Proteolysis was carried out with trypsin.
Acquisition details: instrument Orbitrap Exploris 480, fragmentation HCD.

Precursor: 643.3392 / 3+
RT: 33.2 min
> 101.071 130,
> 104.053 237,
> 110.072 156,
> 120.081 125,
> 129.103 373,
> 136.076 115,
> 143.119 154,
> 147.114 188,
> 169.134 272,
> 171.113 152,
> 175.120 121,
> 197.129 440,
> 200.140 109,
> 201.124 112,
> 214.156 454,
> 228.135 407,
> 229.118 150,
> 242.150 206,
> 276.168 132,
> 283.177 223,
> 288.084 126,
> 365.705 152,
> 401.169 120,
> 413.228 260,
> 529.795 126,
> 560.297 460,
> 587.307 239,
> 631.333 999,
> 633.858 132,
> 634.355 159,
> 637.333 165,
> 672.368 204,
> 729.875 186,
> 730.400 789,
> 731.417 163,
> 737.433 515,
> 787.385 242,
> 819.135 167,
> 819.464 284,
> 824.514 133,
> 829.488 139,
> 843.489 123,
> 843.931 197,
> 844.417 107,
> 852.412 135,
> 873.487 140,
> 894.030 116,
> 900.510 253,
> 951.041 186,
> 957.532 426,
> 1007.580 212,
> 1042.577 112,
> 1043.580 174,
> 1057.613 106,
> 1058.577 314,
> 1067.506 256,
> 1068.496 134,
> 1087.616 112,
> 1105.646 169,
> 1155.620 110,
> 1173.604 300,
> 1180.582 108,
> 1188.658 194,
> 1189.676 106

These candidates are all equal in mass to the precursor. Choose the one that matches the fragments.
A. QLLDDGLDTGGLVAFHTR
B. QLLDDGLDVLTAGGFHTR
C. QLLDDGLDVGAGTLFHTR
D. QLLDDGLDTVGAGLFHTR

Option A.

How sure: 99%
Assignments: 101.071 a1, 110.072 immonium H, 120.081 immonium F, 143.119 internal GL-CO, 171.113 internal GL, 175.120 y1, 201.124 internal LD-CO, 214.156 a2, 228.135 internal GGL, 229.118 internal LD, 242.150 b2, 276.168 y2, 288.084 internal DDG, 365.705 y6++, 401.169 internal LDDG, 413.228 y3, 529.795 y10++, 560.297 y4, 587.307 y11++, 631.333 y5, 637.333 prec-H2O+++, 729.875 y14++, 730.400 y6, 787.385 y15++, 843.489 y7, 843.931 y16++, 852.412 b8-H2O, 900.510 y8, 957.532 y9, 1058.577 y10, 1067.506 b11-H2O, 1068.496 b11-NH3, 1173.604 y11, 1180.582 b12-H2O